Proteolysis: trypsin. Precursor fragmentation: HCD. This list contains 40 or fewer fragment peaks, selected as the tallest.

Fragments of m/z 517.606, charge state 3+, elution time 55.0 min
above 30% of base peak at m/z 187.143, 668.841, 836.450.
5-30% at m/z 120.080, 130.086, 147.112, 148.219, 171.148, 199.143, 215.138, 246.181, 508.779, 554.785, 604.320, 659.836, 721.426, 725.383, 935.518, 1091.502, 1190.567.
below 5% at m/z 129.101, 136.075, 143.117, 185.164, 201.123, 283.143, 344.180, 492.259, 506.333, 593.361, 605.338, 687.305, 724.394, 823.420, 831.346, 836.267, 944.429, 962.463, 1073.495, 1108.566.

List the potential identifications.
TLEVSEDRDLFVK
Estimated confidence: confident

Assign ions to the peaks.
- 668.841: y11++
- 187.143: a2
- 604.320: y10++
- 215.138: b2
- 659.836: y11-H2O++
- 554.785: y9++
- 725.383: y12++
- 120.080: immonium F
- 147.112: y1
- 246.181: y2
- 130.086: y1-NH3
- 129.101: y1-H2O
- 506.333: y4
- 1108.566: y9
- 344.180: b3

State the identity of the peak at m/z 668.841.
m/z 668.841 is labelled y11++, which refers to the last 11 residues (EVSEDRDLFVK), charge 2+.